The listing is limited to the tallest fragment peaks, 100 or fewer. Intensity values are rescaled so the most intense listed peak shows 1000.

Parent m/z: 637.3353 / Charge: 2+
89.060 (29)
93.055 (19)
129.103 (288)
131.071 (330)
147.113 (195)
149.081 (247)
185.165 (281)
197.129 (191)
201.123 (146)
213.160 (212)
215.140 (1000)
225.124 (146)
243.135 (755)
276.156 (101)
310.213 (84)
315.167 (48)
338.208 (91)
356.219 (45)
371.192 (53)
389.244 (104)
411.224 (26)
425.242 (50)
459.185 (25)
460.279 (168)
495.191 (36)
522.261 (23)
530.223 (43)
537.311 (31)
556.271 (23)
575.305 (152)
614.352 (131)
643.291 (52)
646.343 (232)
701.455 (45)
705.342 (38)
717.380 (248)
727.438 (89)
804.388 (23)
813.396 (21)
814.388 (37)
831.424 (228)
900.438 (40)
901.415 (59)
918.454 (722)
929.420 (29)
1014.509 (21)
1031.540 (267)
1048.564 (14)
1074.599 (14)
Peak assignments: 147.113 [y1 +K] | 276.156 [y2 +E] | 389.244 [y3 +L] | 460.279 [y4 +A] | 575.305 [y5 +D] | 646.343 [y6 +A] | 717.380 [y7 +A] | 831.424 [y8 +N] | 918.454 [y9 +S] | 1031.540 [y10 +I] | 243.135 [b2 +EL] | 356.219 [b3 +I] | 129.103 [y1-H2O] | 900.438 [y9-H2O] | 1014.509 [y10-NH3] | 225.124 [b2-H2O] | 338.208 [b3-H2O] | 425.242 [b4-H2O] | 215.140 [a2] | 201.123 [int(IS)] | 315.167 [int(ISN)] | 371.192 [int(ADAL)]
Suggested sequence: ELISNAADALEK
Assignment confidence: almost certain, 99%
Mods: none; Chemical formula: C54H92N14O21; Calculated mass: 1272.6561 Da; Bonds covered: 10 of 11; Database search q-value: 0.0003; Species: Plasmodium falciparum; Precursor neutral mass: 1272.656 Da

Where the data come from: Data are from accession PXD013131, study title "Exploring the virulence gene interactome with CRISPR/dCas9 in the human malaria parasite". The specimen is from Plasmodium falciparum 3D7. Experimental condition: strain: 3D7. The digesting enzyme was trypsin. Instrument: Q Exactive HF-X; fragmentation: HCD.